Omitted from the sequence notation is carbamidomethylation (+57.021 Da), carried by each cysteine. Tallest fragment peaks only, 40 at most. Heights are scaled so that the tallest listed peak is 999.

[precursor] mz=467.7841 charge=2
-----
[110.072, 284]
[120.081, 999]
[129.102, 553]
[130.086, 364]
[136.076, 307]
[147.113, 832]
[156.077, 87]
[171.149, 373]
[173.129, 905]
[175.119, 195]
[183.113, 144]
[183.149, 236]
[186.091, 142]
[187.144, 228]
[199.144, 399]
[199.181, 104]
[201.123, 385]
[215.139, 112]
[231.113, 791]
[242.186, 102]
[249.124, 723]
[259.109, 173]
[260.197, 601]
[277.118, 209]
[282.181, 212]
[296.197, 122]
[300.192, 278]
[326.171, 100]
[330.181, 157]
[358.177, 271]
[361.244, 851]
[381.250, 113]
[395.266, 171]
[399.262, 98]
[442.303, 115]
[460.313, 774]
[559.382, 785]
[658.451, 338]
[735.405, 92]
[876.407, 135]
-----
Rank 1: EFVVVTLK 99%
Modifications: none
Calculated mass: 933.5535 Da
Explained intensity: 78%
Observed mass: 933.554 Da
Stretches of unproven order: E1-F2
Labelled peaks:
120.081  immonium F
129.102  y1-H2O
130.086  y1-NH3
147.113  y1
171.149  int VV-CO
173.129  int VT-CO
183.113  int VT-H2O
187.144  int TL-CO
199.144  int VV
201.123  int VT
215.139  int TL
242.186  y2-H2O
249.124  a2
259.109  b2-H2O
260.197  y2
277.118  b2
282.181  int VVT-H2O
300.192  int VVT
358.177  b3-H2O
361.244  y3
399.262  int VVVT
442.303  y4-H2O
460.313  y4
559.382  y5
658.451  y6

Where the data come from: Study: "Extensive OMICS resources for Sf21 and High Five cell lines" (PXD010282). Species in the dataset: Spodoptera frugiperda and Trichoplusia ni. The protease here was trypsin. Peaks come from MaxQuant's processed lists, in which most multiply charged fragments are given as 1+.